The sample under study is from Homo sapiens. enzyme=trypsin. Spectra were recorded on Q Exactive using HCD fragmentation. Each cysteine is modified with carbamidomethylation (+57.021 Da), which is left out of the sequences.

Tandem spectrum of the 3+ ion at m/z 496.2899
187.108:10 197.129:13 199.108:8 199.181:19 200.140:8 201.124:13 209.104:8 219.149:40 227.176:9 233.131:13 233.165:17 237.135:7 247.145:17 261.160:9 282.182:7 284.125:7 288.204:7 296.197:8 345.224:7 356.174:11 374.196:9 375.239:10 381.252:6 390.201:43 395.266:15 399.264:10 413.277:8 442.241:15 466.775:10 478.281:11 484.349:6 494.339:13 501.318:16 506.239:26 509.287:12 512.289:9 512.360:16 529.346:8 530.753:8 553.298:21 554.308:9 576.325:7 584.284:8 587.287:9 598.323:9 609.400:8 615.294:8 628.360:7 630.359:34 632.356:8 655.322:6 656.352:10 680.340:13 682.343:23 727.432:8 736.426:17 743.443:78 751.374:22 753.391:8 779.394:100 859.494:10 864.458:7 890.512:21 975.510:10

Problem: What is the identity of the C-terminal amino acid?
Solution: It is lysine (K).

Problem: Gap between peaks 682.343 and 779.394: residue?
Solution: A residue mass of 97.053, that of proline (P), matches the observed gap of 97.051.

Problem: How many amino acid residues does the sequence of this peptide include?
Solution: It has 14 residues.

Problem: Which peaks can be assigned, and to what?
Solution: 553.298 (y_5), 682.343 (y_6 +E), 779.394 (y_7 +P), 390.201 (y_7^2+), 975.510 (y_9 +PV), 227.176 (b_2 +LL), 413.277 (b_4 +SV), 609.400 (b_6 +VP), 296.197 (b_3-18), 395.266 (b_4-18), 494.339 (b_5-18), 199.181 (a_2), 284.125 (internal PEG), 399.264 (internal LSVV)

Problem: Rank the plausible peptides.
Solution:
1) LLSVVPVPEGYSVK (confidence 0.99)
Likely co-fragmented peptide: VFLENVIR (2+), giving 247.145 (b_2), 288.204 (y_2), 501.318 (y_4), 630.359 (y_5), 743.443 (y_6), 890.512 (y_7)